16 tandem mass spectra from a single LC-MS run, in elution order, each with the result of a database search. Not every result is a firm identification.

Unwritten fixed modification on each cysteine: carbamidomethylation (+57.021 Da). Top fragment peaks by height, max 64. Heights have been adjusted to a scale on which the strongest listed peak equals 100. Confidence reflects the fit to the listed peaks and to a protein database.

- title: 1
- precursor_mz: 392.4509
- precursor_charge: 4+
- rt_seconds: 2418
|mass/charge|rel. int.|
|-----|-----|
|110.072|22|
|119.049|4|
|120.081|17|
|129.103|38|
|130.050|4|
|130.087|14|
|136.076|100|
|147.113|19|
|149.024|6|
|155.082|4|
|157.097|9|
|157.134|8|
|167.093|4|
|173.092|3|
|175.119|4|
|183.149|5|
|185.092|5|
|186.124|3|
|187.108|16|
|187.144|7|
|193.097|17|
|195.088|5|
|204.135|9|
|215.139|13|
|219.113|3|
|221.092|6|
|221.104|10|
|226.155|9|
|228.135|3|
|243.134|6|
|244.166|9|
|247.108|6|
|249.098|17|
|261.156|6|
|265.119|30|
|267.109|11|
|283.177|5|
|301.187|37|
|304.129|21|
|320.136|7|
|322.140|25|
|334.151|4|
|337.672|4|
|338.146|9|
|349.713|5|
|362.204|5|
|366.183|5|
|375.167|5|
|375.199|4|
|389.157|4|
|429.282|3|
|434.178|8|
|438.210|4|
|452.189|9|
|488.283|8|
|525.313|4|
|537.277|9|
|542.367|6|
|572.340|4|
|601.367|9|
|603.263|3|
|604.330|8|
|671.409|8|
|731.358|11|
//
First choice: EHANIGTIGHVD(-18.01)HGK
Confidence: 85%
Other possibilities: nothing close
Elemental formula: C67H103N23O21
Share of listed intensity explained: 32%
Order taken from the database: E1-H2, I5-I8, D12-H13
Identified fragments: 110.072 immonium H; 129.103 y1-H2O; 130.087 y1-NH3; 147.113 y1; 186.124 y2-H2O; 187.108 y2-NH3; 204.135 y2; 249.098 b2-H2O; 267.109 b2; 320.136 b3-H2O; 334.151 int. HVD(-18.01); 337.672 y6 2+; 338.146 b3; 366.183 y7 2+; 434.178 b4-H2O; 438.210 y4; 452.189 b4; 537.277 y5; 731.358 y7

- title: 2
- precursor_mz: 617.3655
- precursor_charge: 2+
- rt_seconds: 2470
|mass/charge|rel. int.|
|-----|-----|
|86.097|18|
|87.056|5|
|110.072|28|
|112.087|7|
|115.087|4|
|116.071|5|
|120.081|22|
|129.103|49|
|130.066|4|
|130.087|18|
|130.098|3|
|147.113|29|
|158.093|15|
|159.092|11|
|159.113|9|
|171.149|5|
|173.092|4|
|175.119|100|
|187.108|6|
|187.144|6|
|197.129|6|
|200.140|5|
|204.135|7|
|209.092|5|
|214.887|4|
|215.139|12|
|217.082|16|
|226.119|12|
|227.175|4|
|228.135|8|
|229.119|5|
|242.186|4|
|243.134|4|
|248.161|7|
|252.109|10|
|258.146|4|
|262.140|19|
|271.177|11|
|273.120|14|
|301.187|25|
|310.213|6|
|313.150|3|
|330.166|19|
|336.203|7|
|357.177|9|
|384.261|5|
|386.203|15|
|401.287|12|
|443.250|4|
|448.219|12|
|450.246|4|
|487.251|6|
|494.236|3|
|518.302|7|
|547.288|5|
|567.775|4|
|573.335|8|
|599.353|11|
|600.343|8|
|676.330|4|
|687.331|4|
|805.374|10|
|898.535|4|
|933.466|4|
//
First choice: VVHNIELKPGK
Confidence: 90%
Other possibilities: nothing close
Elemental formula: C56H96N16O15
Share of listed intensity explained: 32%
Order taken from the database: I5-K8
Identified fragments: 86.097 immonium L/I; 87.056 immonium N; 110.072 immonium H; 129.103 y1-H2O; 130.087 y1-NH3; 147.113 y1; 171.149 a2; 187.108 y2-NH3; 204.135 y2; 301.187 y3; 336.203 b3; 357.177 int. NIE; 450.246 b4; 494.236 int. HNIE; 518.302 y9 2+; 898.535 y8

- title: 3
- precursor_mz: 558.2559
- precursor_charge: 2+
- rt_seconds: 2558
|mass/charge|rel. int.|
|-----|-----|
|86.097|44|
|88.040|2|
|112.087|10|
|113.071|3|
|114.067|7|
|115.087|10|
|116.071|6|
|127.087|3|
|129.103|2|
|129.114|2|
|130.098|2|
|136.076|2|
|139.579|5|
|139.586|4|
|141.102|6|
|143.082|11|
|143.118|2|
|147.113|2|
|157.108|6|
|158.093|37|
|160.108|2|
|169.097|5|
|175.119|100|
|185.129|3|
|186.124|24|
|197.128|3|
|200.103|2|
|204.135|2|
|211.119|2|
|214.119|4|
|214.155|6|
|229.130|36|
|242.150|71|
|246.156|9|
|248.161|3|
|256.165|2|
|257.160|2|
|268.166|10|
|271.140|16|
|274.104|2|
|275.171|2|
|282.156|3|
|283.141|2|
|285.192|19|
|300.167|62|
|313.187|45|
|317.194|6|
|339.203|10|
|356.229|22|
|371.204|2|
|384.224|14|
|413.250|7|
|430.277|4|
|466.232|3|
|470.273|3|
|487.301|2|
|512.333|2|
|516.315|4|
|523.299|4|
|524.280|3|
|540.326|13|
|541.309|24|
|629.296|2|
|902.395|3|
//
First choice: NVSGEYSMTK
Confidence: 50%
Other possibilities: nothing close
Identified fragments: 129.103 y1-H2O; 136.076 immonium Y; 147.113 y1; 186.124 a2; 214.119 b2; 248.161 y2; 283.141 b3-H2O; 466.232 y4; 629.296 y5; 902.395 y8

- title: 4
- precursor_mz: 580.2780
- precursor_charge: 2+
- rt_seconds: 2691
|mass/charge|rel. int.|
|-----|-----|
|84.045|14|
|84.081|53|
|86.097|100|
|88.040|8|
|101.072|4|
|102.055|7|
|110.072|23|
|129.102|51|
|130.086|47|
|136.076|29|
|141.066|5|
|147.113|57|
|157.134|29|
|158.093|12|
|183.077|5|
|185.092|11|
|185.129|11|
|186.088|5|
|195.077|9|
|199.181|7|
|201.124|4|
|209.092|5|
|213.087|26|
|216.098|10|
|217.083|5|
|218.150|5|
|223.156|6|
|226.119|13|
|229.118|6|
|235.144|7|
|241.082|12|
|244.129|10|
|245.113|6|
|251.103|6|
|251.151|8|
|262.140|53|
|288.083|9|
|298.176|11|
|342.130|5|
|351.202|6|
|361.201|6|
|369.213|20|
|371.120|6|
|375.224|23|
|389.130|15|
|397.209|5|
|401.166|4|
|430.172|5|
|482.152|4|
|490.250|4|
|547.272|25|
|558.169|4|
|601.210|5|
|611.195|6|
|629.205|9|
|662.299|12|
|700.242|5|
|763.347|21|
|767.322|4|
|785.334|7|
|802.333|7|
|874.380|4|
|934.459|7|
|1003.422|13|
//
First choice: ALT(-18.01)ETDGDIDK
Confidence: 55%
Other possibilities: ALTE(-18.01)TDGDIDK (35%)
The peaks do not settle the modification site.
Identified fragments under the best match: 84.045 immonium E-H2O; 84.081 immonium K-NH3; 86.097 immonium L/I; 88.040 immonium D; 102.055 immonium E; 129.102 y1-H2O; 130.086 y1-NH3; 147.113 y1; 157.134 a2; 185.092 int. T(-18.01)E-CO; 185.129 b2; 195.077 int. T(-18.01)E-H2O; 201.124 int. DI-CO; 213.087 int. T(-18.01)E; 217.083 int. TD; 229.118 int. DI; 244.129 y2-H2O; 245.113 y2-NH3; 262.140 y2; 288.083 int. DGD; 369.213 a4; 375.224 y3; 389.130 int. TDGD; 397.209 b4; 401.166 int. DGDI; 490.250 y4; 547.272 y5; 662.299 y6; 763.347 y7; 767.322 b8-H2O; 785.334 b8; 874.380 y8-H2O

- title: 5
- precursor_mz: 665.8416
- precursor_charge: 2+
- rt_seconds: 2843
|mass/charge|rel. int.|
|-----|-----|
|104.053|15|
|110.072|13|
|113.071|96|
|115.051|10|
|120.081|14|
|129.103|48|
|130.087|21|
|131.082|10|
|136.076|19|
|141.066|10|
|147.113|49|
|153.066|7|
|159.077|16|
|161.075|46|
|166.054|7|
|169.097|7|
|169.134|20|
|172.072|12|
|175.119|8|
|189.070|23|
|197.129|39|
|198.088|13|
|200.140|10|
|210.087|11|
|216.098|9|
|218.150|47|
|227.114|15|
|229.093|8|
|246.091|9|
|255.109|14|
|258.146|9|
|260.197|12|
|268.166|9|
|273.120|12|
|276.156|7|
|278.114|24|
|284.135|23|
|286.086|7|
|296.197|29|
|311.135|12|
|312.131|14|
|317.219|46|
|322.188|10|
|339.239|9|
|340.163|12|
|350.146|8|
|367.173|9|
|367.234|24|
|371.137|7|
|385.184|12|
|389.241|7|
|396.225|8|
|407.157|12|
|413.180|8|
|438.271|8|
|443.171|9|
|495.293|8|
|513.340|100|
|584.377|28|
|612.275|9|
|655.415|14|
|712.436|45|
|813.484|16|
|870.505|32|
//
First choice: GMGGGTGTGAAPVVAK
Confidence: 99%
Other possibilities: nothing close
Elemental formula: C55H95N17O19S
Share of listed intensity explained: 63%
Order taken from the database: G1-M2, G4-T6, P12-V13
Identified fragments: 104.053 immonium M; 115.051 int. GG; 129.103 y1-H2O; 130.087 y1-NH3; 131.082 int. GT-CO; 141.066 int. GT-H2O; 147.113 y1; 159.077 int. GT; 161.075 a2; 169.097 int. AP; 169.134 int. PV-CO; 172.072 int. GGG; 189.070 b2; 197.129 int. PV; 198.088 int. GGT-H2O; 200.140 y2-H2O; 216.098 int. GGT; 218.150 y2; 246.091 b3; 268.166 int. APV; 273.120 int. GGGT; 296.197 int. PVV; 317.219 y3; 367.234 int. APVV; 443.171 b6-H2O; 513.340 y5; 584.377 y6; 655.415 y7; 712.436 y8; 813.484 y9; 870.505 y10

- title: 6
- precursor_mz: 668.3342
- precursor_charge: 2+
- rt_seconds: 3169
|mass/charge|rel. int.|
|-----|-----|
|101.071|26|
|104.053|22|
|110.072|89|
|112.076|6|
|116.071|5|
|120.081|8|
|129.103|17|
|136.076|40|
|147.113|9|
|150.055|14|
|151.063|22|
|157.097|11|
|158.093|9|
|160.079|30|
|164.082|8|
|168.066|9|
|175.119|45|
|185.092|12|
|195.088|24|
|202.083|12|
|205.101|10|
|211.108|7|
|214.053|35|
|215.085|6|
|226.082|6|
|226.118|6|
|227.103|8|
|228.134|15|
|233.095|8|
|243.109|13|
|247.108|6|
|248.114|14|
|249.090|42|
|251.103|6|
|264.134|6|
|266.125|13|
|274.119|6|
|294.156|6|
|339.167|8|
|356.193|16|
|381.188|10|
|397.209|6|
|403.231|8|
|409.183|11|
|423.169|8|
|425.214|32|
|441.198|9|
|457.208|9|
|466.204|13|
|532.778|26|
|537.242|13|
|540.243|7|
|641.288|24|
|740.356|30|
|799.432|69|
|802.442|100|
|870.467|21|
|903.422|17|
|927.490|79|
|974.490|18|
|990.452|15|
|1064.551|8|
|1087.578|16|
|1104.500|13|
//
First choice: TM(+15.99)IGDPSQTITR
Confidence: 60%
Other possibilities: nothing close
Identified fragments: 101.071 immonium Q; 104.053 immonium M; 158.093 y1-NH3; 175.119 y1; 185.092 b2-CH4SO; 249.090 b2; 802.442 y7; 974.490 y9; 1087.578 y10

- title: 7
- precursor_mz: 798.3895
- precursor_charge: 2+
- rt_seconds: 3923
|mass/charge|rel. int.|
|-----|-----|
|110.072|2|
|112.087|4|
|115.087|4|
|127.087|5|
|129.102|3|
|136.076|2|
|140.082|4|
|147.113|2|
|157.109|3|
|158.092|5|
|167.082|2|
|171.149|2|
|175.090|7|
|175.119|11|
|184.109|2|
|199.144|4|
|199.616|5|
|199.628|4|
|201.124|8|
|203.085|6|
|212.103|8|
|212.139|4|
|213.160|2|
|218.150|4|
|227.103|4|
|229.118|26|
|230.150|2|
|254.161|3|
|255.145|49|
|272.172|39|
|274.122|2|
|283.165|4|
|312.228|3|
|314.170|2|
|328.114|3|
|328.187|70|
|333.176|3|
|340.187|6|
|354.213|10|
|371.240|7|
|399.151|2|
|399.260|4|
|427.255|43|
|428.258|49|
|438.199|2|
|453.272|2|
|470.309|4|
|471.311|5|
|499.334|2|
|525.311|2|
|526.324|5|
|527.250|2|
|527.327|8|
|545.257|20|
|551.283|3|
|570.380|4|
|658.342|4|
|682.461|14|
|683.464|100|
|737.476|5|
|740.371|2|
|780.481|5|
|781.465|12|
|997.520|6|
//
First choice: AMANPNPEIIPDDAK
Confidence: 75%
Other possibilities: nothing close
Identified fragments: 129.102 y1-H2O; 147.113 y1; 175.090 a2; 201.124 y2-NH3; 203.085 b2; 218.150 y2; 274.122 b3; 333.176 y3; 527.250 y5-H2O; 545.257 y5; 658.342 y6; 997.520 y9

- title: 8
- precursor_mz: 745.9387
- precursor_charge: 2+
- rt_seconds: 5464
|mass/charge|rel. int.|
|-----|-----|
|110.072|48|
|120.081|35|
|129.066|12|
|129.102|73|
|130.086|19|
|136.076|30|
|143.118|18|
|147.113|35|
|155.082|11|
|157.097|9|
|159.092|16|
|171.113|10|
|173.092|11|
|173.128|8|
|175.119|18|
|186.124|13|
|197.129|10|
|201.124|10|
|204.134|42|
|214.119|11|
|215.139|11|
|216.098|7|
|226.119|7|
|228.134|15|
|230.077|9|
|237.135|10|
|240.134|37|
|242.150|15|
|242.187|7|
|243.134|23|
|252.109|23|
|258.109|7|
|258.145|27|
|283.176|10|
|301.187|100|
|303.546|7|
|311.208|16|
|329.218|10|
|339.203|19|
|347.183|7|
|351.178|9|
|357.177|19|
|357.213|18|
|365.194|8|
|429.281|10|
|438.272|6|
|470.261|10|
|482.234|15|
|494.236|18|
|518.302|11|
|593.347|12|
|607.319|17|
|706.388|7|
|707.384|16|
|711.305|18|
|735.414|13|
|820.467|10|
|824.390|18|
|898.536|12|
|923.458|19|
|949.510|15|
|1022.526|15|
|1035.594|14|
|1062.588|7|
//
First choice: VGTVVHNIELKPGK
Confidence: 99%
Other possibilities: nothing close
Elemental formula: C67H115N19O19
Share of listed intensity explained: 66%
Order taken from the database: V1-G2
Identified fragments: 110.072 immonium H; 129.102 a2; 130.086 y1-NH3; 147.113 y1; 155.082 int. PG; 157.097 b2; 173.128 int. TV-CO; 186.124 y2-H2O; 201.124 int. TV; 204.134 y2; 215.139 int. IE-CO; 228.134 int. NI; 237.135 int. VH; 240.134 b3-H2O; 242.187 int. LK; 243.134 int. IE; 252.109 int. HN; 258.145 b3; 283.176 y3-H2O; 301.187 y3; 329.218 a4; 339.203 b4-H2O; 351.178 int. VHN; 357.177 int. NIE; 357.213 b4; 365.194 int. HNI; 429.281 y4; 438.272 b5-H2O; 470.261 int. NIEL; 494.236 int. HNIE; 518.302 y9 2+; 707.384 b7; 820.467 b8; 898.536 y8; 949.510 b9; 1035.594 y9; 1062.588 b10

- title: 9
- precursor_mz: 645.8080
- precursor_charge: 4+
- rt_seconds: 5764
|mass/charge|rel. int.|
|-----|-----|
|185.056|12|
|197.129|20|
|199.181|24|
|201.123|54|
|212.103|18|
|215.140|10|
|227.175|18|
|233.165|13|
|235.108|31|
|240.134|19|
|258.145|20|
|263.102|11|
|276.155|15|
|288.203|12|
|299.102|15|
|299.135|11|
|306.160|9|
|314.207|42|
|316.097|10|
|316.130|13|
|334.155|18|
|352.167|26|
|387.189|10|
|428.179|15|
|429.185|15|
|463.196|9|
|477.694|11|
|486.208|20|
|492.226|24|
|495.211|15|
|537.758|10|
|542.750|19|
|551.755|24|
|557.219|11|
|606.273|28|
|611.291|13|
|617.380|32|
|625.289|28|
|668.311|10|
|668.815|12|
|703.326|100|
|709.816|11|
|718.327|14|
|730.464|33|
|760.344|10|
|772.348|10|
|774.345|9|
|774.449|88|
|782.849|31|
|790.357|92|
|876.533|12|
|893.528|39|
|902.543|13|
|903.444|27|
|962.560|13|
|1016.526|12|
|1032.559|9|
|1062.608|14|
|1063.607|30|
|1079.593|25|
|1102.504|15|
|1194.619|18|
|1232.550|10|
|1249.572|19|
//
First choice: NN(+0.98)GGGHLNHSLFWELLSPNSEEK
Confidence: 85%
Other possibilities: N(+0.98)NGGGHLNHSLFWELLSPNSEEK (5%); NNGGGHLN(+0.98)HSLFWELLSPNSEEK (5%)
The peaks do not settle the modification site.
Elemental formula: C113H166N32O38
Share of listed intensity explained: 59%
Order taken from the database: N1-S10, S20-E21, E22-K23
Identified fragments under the best match: 199.181 int. LL-CO; 201.123 int. SL; 212.103 int. PN; 227.175 int. LL; 258.145 y2-H2O; 276.155 y2; 299.135 int. SPN; 306.160 int. FW-CO; 314.207 int. LLS; 316.130 int. WE; 334.155 int. FW; 352.167 y6 2+; 387.189 y3-H2O; 428.179 int. PNSE; 463.196 int. FWE; 486.208 b10-H2O 2+; 492.226 y4; 495.211 b10 2+; 542.750 b11-H2O 2+; 551.755 b11 2+; 557.219 int. PNSEE; 606.273 y5; 625.289 b12 2+; 703.326 y6; 709.816 b13-NH3 2+; 718.327 b13 2+; 772.348 y7-H2O; 782.849 b14 2+; 790.357 y7; 903.444 y8; 1016.526 y9; 1102.504 b11; 1232.550 b12-NH3; 1249.572 b12

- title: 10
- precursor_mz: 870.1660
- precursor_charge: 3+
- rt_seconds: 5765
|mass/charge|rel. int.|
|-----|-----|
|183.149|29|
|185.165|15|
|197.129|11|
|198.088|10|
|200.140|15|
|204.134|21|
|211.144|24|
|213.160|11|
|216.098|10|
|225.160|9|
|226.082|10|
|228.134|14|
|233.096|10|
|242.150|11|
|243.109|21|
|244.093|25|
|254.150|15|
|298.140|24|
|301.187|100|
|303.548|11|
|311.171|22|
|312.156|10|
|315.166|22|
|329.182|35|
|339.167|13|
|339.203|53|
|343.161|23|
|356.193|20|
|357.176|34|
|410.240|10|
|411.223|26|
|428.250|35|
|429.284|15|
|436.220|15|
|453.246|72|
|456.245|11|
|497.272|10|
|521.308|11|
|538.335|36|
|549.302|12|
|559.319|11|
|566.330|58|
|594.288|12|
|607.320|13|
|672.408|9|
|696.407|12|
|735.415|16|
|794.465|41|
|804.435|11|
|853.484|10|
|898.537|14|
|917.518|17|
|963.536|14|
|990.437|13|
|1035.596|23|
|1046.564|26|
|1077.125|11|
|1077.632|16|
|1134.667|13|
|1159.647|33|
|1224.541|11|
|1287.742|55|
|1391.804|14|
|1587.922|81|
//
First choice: VGN(+0.98)ALPLQNIPVGTVVHNIELKPGK
Confidence: 90%
Other possibilities: nothing close
Elemental formula: C118H198N32O34
Share of listed intensity explained: 54%
Order taken from the database: V1-A4, P6-I10, P11-V12, G13-V15, N18-L21, G24-K25
Identified fragments: 204.134 y2; 244.093 int. GN(+0.98)A; 254.150 int. PVG; 301.187 y3; 315.166 a4; 339.167 int. NIE-H2O; 339.203 int. PLQ; 343.161 b4; 356.193 int. LQN; 357.176 int. NIE; 428.250 a5; 429.284 y4; 453.246 int. PLQN; 456.245 b5; 559.319 y10-NH3 2+; 566.330 int. PLQNI; 696.407 y13 2+; 794.465 y15 2+; 898.537 y8; 963.536 y18-NH3 2+; 1035.596 y9; 1077.125 y20 2+; 1077.632 y20 2+ 13C; 1134.667 y10; 1391.804 y13; 1587.922 y15

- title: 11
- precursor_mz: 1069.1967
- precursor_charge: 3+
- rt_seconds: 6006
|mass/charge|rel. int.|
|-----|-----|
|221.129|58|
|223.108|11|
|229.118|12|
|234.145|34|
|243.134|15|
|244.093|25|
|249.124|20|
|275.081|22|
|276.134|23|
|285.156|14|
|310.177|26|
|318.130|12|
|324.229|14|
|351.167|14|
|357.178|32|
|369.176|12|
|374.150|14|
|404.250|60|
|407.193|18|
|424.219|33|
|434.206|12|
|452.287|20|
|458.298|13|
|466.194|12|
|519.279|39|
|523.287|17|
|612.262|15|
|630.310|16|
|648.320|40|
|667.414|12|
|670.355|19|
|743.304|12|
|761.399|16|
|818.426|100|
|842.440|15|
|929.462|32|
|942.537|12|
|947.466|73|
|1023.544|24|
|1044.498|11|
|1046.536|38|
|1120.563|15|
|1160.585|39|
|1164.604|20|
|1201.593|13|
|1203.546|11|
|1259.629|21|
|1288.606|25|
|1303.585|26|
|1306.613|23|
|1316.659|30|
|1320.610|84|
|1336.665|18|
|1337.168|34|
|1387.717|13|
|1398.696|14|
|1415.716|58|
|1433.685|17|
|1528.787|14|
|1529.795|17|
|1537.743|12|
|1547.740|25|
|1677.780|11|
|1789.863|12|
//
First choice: TFQGVTEDSTN(+0.98)EIFLRPETAQGIFVNYK
Confidence: 50%
Other possibilities: TFQGVTEDSTNEIFLRPETAQ(+0.98)GIFVNYK (25%); TFQGVTEDSTNEIFLRPETAQGIFVNYK picked at isotope +1 (10%)
Identified fragments under the best match: 221.129 a2; 249.124 b2; 310.177 y2; 407.193 y3-NH3; 424.219 y3; 434.206 b4; 523.287 y4; 670.355 y5; 1164.604 y20 2+; 1203.546 b22-NH3 2+; 1259.629 b23-H2O 2+; 1337.168 y23 2+

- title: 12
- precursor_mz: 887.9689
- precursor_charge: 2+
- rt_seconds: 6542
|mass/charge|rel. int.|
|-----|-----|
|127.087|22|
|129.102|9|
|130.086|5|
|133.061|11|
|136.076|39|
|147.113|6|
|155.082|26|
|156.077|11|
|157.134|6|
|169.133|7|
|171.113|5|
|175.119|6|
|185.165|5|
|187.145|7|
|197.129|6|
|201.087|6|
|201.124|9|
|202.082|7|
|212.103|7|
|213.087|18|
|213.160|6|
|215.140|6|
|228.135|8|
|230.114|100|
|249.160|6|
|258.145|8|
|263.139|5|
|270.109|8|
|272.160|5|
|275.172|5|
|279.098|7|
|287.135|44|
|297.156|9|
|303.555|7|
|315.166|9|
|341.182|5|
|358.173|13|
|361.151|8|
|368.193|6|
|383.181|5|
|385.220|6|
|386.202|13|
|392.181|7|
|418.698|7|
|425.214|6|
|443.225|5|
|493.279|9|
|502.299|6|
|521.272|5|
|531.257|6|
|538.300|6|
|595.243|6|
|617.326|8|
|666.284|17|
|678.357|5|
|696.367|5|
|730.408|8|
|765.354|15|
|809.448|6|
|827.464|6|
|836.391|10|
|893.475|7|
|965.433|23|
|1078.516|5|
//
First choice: LGANSLLSAIYGGTVAGPN
Confidence: 90%
Other possibilities: nothing close
Elemental formula: C78H127N21O26
Share of listed intensity explained: 47%
Order taken from the database: L1-G2, A3-S5, L6-A9, I10-V15
Identified fragments: 133.061 y1; 136.076 immonium Y; 171.113 b2; 212.103 y2-H2O; 213.087 y2-NH3; 228.135 int. VAG; 230.114 y2; 258.145 int. GTV; 270.109 y3-NH3; 272.160 int. LSA; 287.135 y3; 297.156 int. NSL-H2O; 315.166 int. NSL; 358.173 y4; 386.202 int. ANSL; 425.214 b5-H2O; 443.225 b5; 538.300 b6-H2O; 809.448 b9-H2O; 827.464 b9

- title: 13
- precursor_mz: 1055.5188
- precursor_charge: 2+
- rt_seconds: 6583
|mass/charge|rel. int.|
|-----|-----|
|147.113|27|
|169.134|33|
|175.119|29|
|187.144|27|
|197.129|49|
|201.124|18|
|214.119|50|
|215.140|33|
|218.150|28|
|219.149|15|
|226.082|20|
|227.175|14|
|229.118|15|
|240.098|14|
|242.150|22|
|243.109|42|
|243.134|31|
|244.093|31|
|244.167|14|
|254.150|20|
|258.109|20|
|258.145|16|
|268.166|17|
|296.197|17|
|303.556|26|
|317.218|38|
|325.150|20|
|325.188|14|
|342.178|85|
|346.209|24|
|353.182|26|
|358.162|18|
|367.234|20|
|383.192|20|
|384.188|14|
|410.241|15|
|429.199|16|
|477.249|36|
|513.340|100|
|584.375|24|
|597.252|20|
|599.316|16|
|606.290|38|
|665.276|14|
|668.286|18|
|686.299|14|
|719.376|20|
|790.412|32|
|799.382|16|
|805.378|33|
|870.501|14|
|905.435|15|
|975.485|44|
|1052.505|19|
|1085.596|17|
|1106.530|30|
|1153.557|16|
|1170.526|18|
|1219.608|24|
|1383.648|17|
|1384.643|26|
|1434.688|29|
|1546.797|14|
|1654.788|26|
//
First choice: DMVFVTSGMGGGTGTGAAPVVAK
Confidence: 85%
Other possibilities: nothing close
Elemental formula: C90H148N24O30S2
Share of listed intensity explained: 16%
Order taken from the database: D1-G10, G11-T13, G14-A17, P19-V20
Identified fragments: 147.113 y1; 201.124 y2-NH3; 218.150 y2; 317.218 y3; 513.340 y5; 584.375 y6; 870.501 y10; 1085.596 y13

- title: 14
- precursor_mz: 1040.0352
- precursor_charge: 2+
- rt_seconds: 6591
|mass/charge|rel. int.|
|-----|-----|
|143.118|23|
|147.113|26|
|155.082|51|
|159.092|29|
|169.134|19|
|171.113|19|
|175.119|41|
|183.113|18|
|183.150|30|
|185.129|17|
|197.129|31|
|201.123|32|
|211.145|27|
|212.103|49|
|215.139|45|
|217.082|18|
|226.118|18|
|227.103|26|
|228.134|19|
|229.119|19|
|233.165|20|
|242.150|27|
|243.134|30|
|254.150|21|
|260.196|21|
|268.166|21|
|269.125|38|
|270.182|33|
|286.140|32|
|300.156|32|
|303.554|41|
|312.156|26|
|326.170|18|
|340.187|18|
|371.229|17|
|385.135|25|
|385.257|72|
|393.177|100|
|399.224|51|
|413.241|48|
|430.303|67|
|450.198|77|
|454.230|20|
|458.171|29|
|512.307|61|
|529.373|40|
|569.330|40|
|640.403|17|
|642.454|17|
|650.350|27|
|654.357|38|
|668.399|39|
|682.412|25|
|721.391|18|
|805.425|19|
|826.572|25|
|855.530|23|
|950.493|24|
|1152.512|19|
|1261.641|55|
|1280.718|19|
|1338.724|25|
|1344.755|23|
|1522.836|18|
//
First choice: PMNDVEIAETVLLPGDPLR
Confidence: 60%
Other possibilities: nothing close
Identified fragments: 175.119 y1; 385.257 y3; 458.171 b4; 654.357 y6; 1280.718 y12; 1522.836 y14

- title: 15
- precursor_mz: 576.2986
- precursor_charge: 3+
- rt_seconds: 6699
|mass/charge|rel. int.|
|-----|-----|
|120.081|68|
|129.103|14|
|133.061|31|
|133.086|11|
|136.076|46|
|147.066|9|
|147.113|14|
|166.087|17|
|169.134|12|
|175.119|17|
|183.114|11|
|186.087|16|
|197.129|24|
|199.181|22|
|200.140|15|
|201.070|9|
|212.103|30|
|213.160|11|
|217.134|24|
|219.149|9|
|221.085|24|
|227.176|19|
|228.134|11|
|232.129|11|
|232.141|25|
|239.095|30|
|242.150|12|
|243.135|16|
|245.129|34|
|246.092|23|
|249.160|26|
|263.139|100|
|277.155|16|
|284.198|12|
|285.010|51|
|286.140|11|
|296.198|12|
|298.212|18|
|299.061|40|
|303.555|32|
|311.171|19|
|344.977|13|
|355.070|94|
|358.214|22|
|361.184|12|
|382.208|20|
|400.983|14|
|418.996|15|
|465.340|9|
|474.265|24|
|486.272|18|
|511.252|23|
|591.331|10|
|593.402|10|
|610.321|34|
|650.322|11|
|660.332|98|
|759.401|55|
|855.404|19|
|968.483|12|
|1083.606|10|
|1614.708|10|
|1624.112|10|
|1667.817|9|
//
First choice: PNVAEVMNIVGEIEGR
Confidence: 99%
Other possibilities: nothing close
Elemental formula: C73H123N21O25S
Share of listed intensity explained: 26%
Order taken from the database: P1-N2, M7-N8, G11-E12
Identified fragments: 175.119 y1; 212.103 b2; 232.141 y2; 286.140 int. VGE; 311.171 b3; 361.184 y3; 382.208 b4; 474.265 y4; 511.252 b5; 610.321 b6; 660.332 y6; 759.401 y7; 855.404 b8; 968.483 b9

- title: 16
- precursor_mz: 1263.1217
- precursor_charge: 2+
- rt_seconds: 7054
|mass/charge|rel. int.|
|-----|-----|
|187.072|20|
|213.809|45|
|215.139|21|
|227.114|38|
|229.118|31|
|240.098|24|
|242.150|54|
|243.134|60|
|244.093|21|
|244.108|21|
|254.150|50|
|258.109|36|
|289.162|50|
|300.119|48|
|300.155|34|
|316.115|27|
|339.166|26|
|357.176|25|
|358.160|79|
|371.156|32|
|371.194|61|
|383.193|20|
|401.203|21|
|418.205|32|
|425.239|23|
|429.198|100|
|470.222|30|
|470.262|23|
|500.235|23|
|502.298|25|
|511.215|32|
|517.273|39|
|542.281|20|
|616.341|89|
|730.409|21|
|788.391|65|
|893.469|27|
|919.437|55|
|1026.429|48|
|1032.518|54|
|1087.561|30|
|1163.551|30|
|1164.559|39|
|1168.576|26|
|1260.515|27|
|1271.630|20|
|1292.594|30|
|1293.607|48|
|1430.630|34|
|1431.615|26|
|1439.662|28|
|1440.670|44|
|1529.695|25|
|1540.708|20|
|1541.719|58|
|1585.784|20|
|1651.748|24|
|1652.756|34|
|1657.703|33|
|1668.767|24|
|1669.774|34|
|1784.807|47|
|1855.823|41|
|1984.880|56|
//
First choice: IQEVEGLEVVAVNDLTDDDMLAH
Confidence: 30%
Other possibilities: nothing close
Identified fragments: 227.114 y2; 242.150 b2; 371.194 b3; 470.262 b4

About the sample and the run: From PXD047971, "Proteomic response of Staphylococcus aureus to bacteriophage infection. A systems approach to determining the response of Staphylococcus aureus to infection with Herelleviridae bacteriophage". Origin (species): Staphylococcus aureus. The study asks how a phage-resistant clinical Staphylococcus aureus strain of sequence type 239 responds to infection with a Herelleviridae phage. Exponential cultures were either infected with phage vB_SauM-515A1 at MOI 10 or left uninfected for 30 min, in three biological replicates, and analysed by proteomics alongside transcriptomics. Cells were lysed with lysostaphin and deoxycholate, reduced with TCEP, alkylated with chloroacetamide, precipitated with chloroform-methanol, digested with trypsin and desalted on C18. Analysis was by nanoLC reversed-phase C18 on a Q Exactive HF-X with nano-ESI. The sample: strain: SA191REV (sequence type 239); material: cells; medium: LB. Proteolysis was carried out with trypsin.